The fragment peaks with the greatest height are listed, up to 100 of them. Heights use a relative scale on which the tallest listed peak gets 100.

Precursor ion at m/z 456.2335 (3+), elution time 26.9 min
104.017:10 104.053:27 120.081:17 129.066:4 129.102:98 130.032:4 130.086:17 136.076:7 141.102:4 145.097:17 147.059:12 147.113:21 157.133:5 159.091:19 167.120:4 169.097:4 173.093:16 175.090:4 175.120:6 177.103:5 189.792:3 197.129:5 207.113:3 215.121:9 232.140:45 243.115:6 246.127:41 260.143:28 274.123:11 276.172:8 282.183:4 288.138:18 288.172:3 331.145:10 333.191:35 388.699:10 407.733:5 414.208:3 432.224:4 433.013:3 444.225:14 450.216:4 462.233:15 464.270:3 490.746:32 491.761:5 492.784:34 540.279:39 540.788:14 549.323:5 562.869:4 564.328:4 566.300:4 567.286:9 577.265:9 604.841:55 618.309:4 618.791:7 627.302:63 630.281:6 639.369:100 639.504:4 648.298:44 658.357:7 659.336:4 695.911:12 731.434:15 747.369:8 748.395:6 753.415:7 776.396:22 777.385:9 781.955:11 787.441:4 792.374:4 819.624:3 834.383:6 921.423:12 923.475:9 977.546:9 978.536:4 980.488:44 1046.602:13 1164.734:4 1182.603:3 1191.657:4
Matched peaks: 147.113 y1 +K; 333.191 y2 +W; 462.233 y3 +E; 577.265 y4 +D; 648.298 y5 +A; 776.396 y6 +K; 388.699 y6^2; 923.475 y7 +F; 980.488 y8 +G; 490.746 y8^2; 540.279 y9^2 +V; 627.302 y10^2 +C(+71.04); 288.138 b2 +IC(+71.04); 444.225 b4 +VG; 129.102 y1-H2O; 130.086 y1-NH3; 630.281 y5-H2O; 618.791 y10-NH3^2; 260.143 a2; 331.145 internal C(+71.04)VG; 120.081 imm F; 159.091 imm W
Interpretation: IC(+71.04)VGFKADEWK
Confidence: 90%
Mods: propionamide on C2
Bonds covered: 10 of 10
Precursor neutral mass: 1365.679 Da
Residues whose order the peaks leave open: none

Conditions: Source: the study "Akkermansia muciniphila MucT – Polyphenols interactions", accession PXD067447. Material from Akkermansia muciniphila ATCC BAA-835 was analysed. Sample details: strain: MucT (ATCC BAA-835); material: cells; medium: basal medium; treatment: vehicle control; time: 12 h. Protein cleavage by trypsin. Measured on Orbitrap Exploris 480 (HCD).